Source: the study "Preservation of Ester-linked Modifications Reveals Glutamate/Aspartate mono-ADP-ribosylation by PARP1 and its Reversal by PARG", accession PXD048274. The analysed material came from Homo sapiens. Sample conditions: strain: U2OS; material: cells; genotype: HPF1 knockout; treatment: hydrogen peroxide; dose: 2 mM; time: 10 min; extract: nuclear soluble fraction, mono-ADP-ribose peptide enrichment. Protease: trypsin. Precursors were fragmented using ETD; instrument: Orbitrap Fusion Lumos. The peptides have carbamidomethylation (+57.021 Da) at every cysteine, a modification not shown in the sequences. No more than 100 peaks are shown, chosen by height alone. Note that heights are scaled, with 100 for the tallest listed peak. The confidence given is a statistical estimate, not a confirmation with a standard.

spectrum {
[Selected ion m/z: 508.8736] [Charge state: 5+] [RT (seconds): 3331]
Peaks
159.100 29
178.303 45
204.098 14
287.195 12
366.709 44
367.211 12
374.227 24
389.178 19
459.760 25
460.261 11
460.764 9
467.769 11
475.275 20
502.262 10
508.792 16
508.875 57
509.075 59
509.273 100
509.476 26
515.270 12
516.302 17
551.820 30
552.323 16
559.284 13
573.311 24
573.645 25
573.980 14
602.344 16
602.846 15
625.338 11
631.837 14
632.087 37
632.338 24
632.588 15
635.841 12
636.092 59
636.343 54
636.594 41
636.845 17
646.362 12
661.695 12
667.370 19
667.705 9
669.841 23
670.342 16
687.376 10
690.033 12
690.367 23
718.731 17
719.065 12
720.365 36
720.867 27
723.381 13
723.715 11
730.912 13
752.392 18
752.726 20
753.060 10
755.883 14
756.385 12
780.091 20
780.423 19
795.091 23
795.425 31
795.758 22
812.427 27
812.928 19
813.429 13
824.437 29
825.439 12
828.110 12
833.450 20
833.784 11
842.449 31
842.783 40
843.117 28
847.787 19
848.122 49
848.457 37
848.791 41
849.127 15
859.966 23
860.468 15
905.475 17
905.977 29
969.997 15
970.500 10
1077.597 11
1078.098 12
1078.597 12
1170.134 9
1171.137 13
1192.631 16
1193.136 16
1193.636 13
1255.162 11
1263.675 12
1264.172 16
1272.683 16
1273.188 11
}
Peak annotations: z1 159.100; c2 204.098; z2 287.195; z6++ 366.709; z6++ isotope 367.211; z3 374.227; c4 389.178; z8++ 459.760; z8++ isotope 460.261; z8++ 2nd isotope 460.764; z4 475.275; c5 502.262; parent^5 508.875; parent^5 isotope 509.075; parent^5 2nd isotope 509.273; parent^5 3rd isotope 509.476; z9++ 516.302; z10++ 551.820; z10++ isotope 552.323; c6 559.284; z16+++ 573.311; z16+++ isotope 573.645; z16+++ 2nd isotope 573.980; z11++ 602.344; z11++ isotope 602.846; parent++++ 635.841; z18+++ 661.695; c13++ 669.841; c13++ isotope 670.342; c7 687.376; c14++ 720.365; c14++ isotope 720.867; c21+++ 723.381; c21+++ isotope 723.715; z14++ 730.912; c22+++ 752.392; c22+++ isotope 752.726; c22+++ 2nd isotope 753.060; c15++ 755.883; c15++ isotope 756.385; z22+++ 780.091; z22+++ isotope 780.423; c23+++ 795.091; c23+++ isotope 795.425; c23+++ 2nd isotope 795.758; c16++ 812.427; c16++ isotope 812.928; c16++ 2nd isotope 813.429; c8 824.437; c8 isotope 825.439; c18++ 905.475; c18++ isotope 905.977; c19++ 969.997; c19++ isotope 970.500
Peptide: EGQGLGKHEQGLSTALSVEKTSKR, 0.99
Mods: none
Formula: C106H182N34O38
Calculated mass: 2539.3354 Da
Precursor error: -1.5 ppm
Explained intensity: 55%
Protein's organism: Homo sapiens
Precursor neutral mass: 2539.332 Da
Order taken from the database: E1-G2, Q3-G4, E9-Q10, G11-S13, S17-V18